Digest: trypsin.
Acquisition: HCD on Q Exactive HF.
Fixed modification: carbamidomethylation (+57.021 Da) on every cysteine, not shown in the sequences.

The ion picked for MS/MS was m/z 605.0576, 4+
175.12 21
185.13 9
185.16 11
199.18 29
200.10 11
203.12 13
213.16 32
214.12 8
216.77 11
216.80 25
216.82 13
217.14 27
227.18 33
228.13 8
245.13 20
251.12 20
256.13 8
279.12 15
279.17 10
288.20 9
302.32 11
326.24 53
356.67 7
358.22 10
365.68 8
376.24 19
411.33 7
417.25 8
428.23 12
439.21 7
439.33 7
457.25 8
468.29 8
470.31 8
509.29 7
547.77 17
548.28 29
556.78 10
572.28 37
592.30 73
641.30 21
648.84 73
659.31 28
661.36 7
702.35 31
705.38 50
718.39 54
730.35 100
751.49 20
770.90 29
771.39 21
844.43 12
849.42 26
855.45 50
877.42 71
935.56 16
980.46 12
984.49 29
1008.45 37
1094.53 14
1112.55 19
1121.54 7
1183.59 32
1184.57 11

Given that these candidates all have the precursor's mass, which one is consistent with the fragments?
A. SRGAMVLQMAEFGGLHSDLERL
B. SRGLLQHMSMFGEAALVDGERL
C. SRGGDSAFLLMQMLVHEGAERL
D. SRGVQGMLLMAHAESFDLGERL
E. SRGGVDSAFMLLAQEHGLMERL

SRGGVDSAFMLLAQEHGLMERL (E). The matched b and y ions number 2 for A, 2 for B, 3 for C, 2 for D and 24 for E.

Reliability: very strong, 99%
Peak assignments:
m/z 288.20: y2+ +RL
m/z 417.25: y3+ +E
m/z 661.36: y5+ +LM
m/z 718.39: y6+ +G
m/z 855.45: y7+ +H
m/z 428.23: y7++
m/z 984.49: y8+ +E
m/z 1112.55: y9+ +Q
m/z 556.78: y9++
m/z 1183.59: y10+ +A
m/z 592.30: y10++
m/z 648.84: y11++ +L
m/z 705.38: y12++ +L
m/z 770.90: y13++ +M
m/z 844.43: y14++ +F
m/z 457.25: b5+
m/z 572.28: b6+ +D
m/z 659.31: b7+ +S
m/z 730.35: b8+ +A
m/z 365.68: b8++
m/z 877.42: b9+ +F
m/z 439.21: b9++
m/z 1008.45: b10+ +M
m/z 1121.54: b11+ +L
m/z 1094.53: y9-H2O+
m/z 547.77: y9-H2O++
m/z 641.30: b7-H2O+
m/z 356.67: b8-H2O++
m/z 702.35: a8+
m/z 849.42: a9+
m/z 980.46: a10+
m/z 185.13: internal LA
m/z 199.18: internal LL-CO
m/z 200.10: internal AQ
m/z 214.12: internal GGV
m/z 217.14: internal ML-CO
m/z 227.18: internal LL
m/z 245.13: internal ML
m/z 251.12: internal FM-CO
m/z 279.12: internal FM
m/z 358.22: internal MLL